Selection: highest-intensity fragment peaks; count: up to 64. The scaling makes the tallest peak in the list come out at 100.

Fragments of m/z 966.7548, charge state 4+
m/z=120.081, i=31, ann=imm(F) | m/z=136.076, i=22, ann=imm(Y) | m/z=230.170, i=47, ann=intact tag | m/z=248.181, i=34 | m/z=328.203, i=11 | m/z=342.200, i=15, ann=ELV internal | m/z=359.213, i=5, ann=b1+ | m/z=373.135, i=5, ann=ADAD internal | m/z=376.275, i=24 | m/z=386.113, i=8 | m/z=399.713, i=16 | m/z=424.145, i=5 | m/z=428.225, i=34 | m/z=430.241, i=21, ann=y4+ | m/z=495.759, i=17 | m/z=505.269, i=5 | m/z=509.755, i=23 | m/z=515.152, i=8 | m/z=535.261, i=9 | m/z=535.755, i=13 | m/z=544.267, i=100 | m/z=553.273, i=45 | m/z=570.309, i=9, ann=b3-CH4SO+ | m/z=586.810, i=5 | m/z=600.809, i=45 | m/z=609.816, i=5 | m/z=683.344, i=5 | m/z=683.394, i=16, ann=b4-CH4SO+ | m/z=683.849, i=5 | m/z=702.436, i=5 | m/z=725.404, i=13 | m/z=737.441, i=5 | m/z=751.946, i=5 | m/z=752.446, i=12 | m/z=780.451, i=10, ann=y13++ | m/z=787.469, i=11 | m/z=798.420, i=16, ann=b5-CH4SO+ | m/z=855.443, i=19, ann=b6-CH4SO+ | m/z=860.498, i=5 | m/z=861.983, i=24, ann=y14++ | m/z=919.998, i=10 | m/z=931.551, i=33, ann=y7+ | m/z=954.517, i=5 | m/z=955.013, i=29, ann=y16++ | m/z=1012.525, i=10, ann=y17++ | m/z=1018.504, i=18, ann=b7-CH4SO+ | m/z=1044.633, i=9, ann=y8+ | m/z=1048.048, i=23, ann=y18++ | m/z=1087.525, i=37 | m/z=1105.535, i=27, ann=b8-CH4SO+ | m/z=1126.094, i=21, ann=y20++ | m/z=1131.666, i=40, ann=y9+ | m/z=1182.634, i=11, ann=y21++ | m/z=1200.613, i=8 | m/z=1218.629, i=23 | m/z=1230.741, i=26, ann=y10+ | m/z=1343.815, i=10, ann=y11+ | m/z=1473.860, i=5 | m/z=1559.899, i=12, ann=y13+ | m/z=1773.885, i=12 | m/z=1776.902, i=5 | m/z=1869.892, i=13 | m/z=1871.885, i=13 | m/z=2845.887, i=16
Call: (tmt)-EM(ox)QLDGYSIFAIGVADADYSELVSIGSK(tmt)PSAR
Confidence: 90%
PTMs: a TMT 6/10/11-plex tag on the N-terminus, oxidation on M2 and a TMT 6/10/11-plex tag on K28
Elemental formula: C165[13C]8H273N39[15N]2O56S
Calculated mass: 3862.9705 Da
Bonds covered: 14 of 31
Protein: Collagen alpha-1(XIV) chain (COL14A1, Q05707)
Location: 1156-1187
Order not shown by the fragments: M2-A11, G13-V14, A17-D18, S20-E21, G26-K28, P29-R32

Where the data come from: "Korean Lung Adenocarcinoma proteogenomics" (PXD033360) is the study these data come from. The sample comes from Homo sapiens. Sample conditions: material: lung tissue; clinical group: never-smoker lung adenocarcinoma without EGFR or ALK alteration; extract: tryptic peptides, high-pH reversed-phase fraction, global proteome; fraction: 22. Digestion was done with trypsin. The instrument in this experiment was Q Exactive; ions were fragmented by HCD.